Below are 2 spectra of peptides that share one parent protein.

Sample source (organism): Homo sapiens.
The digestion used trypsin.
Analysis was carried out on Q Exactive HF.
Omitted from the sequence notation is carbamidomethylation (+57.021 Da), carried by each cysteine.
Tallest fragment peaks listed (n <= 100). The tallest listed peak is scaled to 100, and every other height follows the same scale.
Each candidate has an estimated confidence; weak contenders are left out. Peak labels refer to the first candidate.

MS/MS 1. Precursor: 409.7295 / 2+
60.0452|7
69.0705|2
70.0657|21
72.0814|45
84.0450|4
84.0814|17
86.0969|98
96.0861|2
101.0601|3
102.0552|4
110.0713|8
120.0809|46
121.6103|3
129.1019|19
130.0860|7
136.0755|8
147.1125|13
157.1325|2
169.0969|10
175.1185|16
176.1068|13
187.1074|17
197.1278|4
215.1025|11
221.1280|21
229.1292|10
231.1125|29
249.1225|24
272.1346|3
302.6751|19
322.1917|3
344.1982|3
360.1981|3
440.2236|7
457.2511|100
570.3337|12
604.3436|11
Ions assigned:
y(1) +R	175.12
y(3) +AN	360.20
y(4) +P	457.25
y(4)^2	229.13
y(5) +I	570.33
b(2) +FT	249.12
y(2)-NH3	272.13
y(4)-NH3	440.22
b(2)-H2O	231.11
b(3)-H2O	344.20
a(2)	221.13
internal-PA	169.10
imm P	70.07
imm L/I	86.10
imm F	120.08
Rank 1: FTIPANR
ID confidence: very likely

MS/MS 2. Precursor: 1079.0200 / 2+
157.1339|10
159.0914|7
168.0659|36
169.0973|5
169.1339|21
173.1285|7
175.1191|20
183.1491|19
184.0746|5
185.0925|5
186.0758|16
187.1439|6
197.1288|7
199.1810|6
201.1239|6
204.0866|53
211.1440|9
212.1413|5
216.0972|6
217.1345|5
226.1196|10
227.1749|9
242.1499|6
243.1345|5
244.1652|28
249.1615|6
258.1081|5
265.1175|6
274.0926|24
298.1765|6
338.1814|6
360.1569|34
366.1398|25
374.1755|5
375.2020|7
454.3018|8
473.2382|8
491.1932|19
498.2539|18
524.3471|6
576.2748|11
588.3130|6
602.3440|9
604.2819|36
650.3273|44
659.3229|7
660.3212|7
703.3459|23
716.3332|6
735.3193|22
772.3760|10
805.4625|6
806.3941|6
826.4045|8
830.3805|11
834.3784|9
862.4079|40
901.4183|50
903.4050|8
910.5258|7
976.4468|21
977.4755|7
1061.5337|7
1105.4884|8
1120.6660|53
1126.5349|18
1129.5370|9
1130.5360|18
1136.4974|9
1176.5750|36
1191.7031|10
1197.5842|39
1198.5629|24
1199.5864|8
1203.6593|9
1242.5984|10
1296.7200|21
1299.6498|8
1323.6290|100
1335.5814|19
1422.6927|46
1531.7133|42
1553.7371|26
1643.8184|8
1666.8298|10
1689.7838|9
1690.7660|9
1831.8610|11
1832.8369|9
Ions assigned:
y(1) +R	175.12
y(2) +Y	338.18
y(6)	650.33
y(8) +PD	862.41
y(9) +N	976.45
y(11) +VT	1176.58
y(12) +F	1323.63
y(13) +V	1422.69
y(14) +M	1553.74
y(15) +L	1666.83
b(4)	491.19
b(5) +L	604.28
b(6) +M	735.32
b(7) +V	834.38
y(5)-NH3	576.27
y(13)-NH3^2	703.35
a(7)	806.39
internal-PFD	360.16
internal-PFDL	473.24
Rank 1: MPFDLMVFVTNPDGSPAYR
ID confidence: very likely

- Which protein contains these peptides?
  Complement C3 (C3, P01024).